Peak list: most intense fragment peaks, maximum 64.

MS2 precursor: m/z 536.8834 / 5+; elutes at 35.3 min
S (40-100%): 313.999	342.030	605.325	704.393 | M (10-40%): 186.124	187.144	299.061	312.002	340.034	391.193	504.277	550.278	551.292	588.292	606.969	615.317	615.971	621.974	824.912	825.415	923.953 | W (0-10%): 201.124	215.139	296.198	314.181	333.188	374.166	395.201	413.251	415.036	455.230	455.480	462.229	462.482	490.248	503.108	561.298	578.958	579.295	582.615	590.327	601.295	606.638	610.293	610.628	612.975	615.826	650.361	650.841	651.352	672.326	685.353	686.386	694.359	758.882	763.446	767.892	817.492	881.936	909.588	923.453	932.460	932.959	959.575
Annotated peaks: {"y3 +TDR": 391.193, "y4 +I": 504.277, "y5 +T": 605.325, "y6 +V": 704.393, "b2 +K[Carbamidomethyl]Q": 314.181, "b3 +V": 413.251, "b6 +SDG": 672.326, "b9²⁺ +VAH": 490.248, "b12²⁺ +IHA": 650.841, "b13²⁺ +S": 694.359, "b14²⁺ +F": 767.892, "b15²⁺ +N": 824.912, "b15³⁺": 550.278, "b16²⁺ +N": 881.936, "b16³⁺": 588.292, "b17²⁺ +T": 932.460, "b17³⁺": 621.974, "y3-NH3": 374.166, "y6-H2O": 686.386, "b8-NH3": 825.415, "b13-H2O²⁺": 685.353, "b14-H2O²⁺": 758.882, "b17-H2O²⁺": 923.453, "b17-NH3²⁺": 923.953, "TI-CO internal": 187.144, "VT internal": 201.124, "TI internal": 215.139, "b17²⁺ M+1": 932.959}
Peptide: K[Carbamidomethyl]QVSDGVAHIHASFNNTIVTITDR (possible, 50%) or [Carbamidomethyl]-KQVSDGVAHIHASFNNTIVTITDR (unlikely, 35%)

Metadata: Sample conditions: method: data-dependent acquisition. Digestion was done with trypsin. Ions fragmented via HCD.